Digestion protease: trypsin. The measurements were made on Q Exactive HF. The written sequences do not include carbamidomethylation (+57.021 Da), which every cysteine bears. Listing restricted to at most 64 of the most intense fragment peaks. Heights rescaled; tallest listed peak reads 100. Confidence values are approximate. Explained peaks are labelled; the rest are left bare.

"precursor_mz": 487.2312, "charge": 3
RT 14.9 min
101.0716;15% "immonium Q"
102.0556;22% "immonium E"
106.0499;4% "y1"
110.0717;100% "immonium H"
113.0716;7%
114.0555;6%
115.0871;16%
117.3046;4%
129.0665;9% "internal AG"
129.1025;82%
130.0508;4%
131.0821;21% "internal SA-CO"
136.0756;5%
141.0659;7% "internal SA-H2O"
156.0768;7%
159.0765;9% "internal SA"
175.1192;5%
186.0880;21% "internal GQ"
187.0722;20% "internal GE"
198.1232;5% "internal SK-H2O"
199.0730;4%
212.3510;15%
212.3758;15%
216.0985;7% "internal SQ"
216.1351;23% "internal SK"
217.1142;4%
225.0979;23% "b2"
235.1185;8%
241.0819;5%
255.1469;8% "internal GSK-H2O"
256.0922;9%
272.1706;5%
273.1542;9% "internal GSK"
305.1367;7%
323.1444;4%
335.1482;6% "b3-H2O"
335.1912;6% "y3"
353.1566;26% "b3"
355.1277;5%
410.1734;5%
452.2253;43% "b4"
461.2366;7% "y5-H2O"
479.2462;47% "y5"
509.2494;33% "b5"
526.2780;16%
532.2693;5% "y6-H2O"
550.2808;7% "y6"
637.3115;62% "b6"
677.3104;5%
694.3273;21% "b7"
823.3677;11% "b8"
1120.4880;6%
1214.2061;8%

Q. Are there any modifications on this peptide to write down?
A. No, none to report.

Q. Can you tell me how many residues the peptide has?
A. The peptide is 15 residues long.

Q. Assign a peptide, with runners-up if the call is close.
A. {"HSQVGQGESAGSKTS": "99%"}

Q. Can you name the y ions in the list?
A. y1, y3, y5 and y6.

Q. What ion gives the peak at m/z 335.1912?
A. m/z 335.1912 corresponds to y3, i.e. the last 3 residues (KTS), charge 1+.

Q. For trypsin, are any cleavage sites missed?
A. 1, on the C-terminal side of K13.